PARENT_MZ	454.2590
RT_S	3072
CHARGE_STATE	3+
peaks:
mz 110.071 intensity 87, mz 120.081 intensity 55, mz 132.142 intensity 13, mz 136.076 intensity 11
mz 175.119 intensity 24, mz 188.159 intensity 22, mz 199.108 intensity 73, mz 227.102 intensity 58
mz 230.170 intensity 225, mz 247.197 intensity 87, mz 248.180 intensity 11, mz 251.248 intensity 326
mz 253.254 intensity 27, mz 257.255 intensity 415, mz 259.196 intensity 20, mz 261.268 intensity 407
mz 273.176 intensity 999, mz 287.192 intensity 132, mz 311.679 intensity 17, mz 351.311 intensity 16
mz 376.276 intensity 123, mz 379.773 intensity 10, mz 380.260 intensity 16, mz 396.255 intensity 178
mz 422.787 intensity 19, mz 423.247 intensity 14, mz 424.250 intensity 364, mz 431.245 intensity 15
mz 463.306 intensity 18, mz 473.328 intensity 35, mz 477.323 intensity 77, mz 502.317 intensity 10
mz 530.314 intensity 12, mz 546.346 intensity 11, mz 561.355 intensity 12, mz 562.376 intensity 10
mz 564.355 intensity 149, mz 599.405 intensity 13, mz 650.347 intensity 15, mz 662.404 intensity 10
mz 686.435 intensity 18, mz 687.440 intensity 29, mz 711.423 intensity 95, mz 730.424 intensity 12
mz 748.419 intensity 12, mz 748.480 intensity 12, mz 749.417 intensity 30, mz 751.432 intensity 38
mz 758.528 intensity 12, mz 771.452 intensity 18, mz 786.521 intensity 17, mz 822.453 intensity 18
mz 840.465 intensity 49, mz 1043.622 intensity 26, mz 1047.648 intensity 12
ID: [TMT6plex]-GHPEFSTK[TMT6plex] - confident, 99%
Mass error: -0.1 ppm | Intensity explained: 35% | Organism: Mytilus galloprovincialis
Peak assignments: 110.071 (immonium H) | 120.081 (immonium F) | 230.170 (cleaved tag) | 259.196 (a1+) | 287.192 (b1+) | 376.276 (y1+) | 396.255 (a2+) | 424.250 (b2+) | 477.323 (y2+) | 546.346 (y3-H2O+) | 564.355 (y3+) | 650.347 (b4+) | 711.423 (y4+) | 822.453 (y5-H2O+) | 840.465 (y5+)

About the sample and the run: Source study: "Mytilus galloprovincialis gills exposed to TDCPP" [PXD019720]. Derived from Mytilus galloprovincialis. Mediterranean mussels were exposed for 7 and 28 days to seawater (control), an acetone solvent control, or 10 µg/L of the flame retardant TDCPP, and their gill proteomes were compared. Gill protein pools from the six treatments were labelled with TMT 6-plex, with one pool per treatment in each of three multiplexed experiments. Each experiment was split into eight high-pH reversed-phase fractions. Experimental condition: run type: fraction series; material: gills; mixed conditions: control, solvent control (acetone) and TDCPP 10 µg/L at 7 and 28 days; extract: high pH reversed-phase peptide fraction; fraction: fraction 7. Digest: trypsin. Analysis was carried out on LTQ Orbitrap Elite.